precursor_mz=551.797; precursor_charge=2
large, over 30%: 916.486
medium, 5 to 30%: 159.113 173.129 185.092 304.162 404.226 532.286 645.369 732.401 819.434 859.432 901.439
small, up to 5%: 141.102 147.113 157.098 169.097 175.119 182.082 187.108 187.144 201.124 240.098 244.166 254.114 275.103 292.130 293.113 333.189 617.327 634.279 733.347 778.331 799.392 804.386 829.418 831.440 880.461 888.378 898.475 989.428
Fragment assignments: 157.098 internal-PS-CO, 159.113 a2+, 169.097 b2-H2O+, 173.129 internal-SL-CO, 175.119 y1+, 185.092 internal-PS, 187.108 b2+, 201.124 internal-SL, 333.189 y3+, 404.226 y4+, 532.286 y5+, 645.369 y6+, 732.401 y7+, 819.434 y8+, 898.475 y9-H2O+, 916.486 y9+
Best candidate: SVPSSLQASAR
Estimated confidence: firm, 99%
Other possibilities: n/a
Modifications: none | Formula: C45H79N15O17 | Cleavages seen: 8 of 10 | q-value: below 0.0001 | Protein's organism: Mus musculus

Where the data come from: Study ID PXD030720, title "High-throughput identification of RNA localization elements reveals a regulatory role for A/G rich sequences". In terms of species, the sample is from Mus musculus. Sample conditions: material: RNA pull-down eluate from differentiated neuronal cell lysate; extract: desthiobiotinylated RNA affinity purification. The enzyme used for digestion was trypsin. Tandem mass spectra were obtained on Q Exactive HF. Fragments with a clear isotope pattern were recalculated as singly charged ions.